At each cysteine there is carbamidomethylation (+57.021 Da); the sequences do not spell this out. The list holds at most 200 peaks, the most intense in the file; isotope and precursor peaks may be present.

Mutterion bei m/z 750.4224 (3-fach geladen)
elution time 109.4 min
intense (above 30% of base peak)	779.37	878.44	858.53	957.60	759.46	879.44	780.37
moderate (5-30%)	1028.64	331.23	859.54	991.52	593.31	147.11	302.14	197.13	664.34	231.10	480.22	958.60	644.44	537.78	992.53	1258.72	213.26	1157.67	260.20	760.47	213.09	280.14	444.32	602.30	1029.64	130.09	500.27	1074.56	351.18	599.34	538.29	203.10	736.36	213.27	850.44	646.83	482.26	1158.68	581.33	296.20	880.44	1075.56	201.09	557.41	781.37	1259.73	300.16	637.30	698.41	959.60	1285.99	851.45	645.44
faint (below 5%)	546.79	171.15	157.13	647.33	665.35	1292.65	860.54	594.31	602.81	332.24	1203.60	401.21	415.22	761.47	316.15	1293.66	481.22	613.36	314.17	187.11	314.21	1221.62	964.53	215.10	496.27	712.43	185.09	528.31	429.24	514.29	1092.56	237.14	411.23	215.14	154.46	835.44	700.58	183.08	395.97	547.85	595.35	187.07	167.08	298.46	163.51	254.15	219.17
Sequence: [Carbamyl]-VHAELADVLTEAVVDSILAIK
Reliability: 80%
Neutral mass: 2248.245 Da
Fragment matches:
779.37 → b7
878.44 → b8
858.53 → y8
957.60 → y9
759.46 → y7
879.44 → b8 isotope
780.37 → b7 isotope
1028.64 → y10
331.23 → y3
859.54 → y8 isotope
991.52 → b9
593.31 → b5
147.11 → y1
302.14 → internal-TEA
197.13 → internal-LT-H2O
664.34 → b6
231.10 → internal-TE
480.22 → b4
958.60 → y9 isotope
644.44 → y6
537.78 → b10-H2O²⁺
992.53 → b9 isotope
1258.72 → y12
1157.67 → y11
260.20 → y2
760.47 → y7 isotope
213.09 → internal-TE-H2O
280.14 → b2
444.32 → y4
602.30 → b11-H2O²⁺
1029.64 → y10 isotope
130.09 → y1-NH3
1074.56 → b10-H2O
351.18 → b3
538.29 → b10-H2O²⁺ isotope
203.10 → internal-TE-CO
850.44 → a8
646.83 → b12²⁺
1158.68 → y11 isotope
880.44 → b8 2nd isotope
1075.56 → b10-H2O isotope
201.09 → internal-AE
557.41 → y5
781.37 → b7 2nd isotope
1259.73 → y12 isotope
300.16 → internal-LAD
959.60 → y9 2nd isotope
851.45 → a8 isotope
645.44 → y6 isotope
546.79 → b10²⁺
647.33 → b12²⁺ isotope
665.35 → b6 isotope
1292.65 → b12
860.54 → y8 2nd isotope
594.31 → b5 isotope
602.81 → b11-H2O²⁺ isotope
332.24 → y3 isotope
1203.60 → b11-H2O
401.21 → internal-TEAV
415.22 → internal-LTEA
761.47 → y7 2nd isotope
316.15 → internal-DSI
1293.66 → b12 isotope
481.22 → b4 isotope
314.17 → internal-AEL
187.11 → internal-DV-CO
314.21 → y3-NH3
1221.62 → b11
215.10 → internal-DV
496.27 → b9²⁺
429.24 → internal-DVLT
1092.56 → b10
215.14 → internal-LT
183.08 → internal-AE-H2O
187.07 → internal-AD

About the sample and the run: Taxonomy: Homo sapiens. Recorded for this sample: treatment: no cross-linker; extract: anti-CCT antibody immunoprecipitation. Enzymatic digestion was performed using trypsin. Peptides were fragmented with HCD and the spectra were recorded on Q Exactive HF.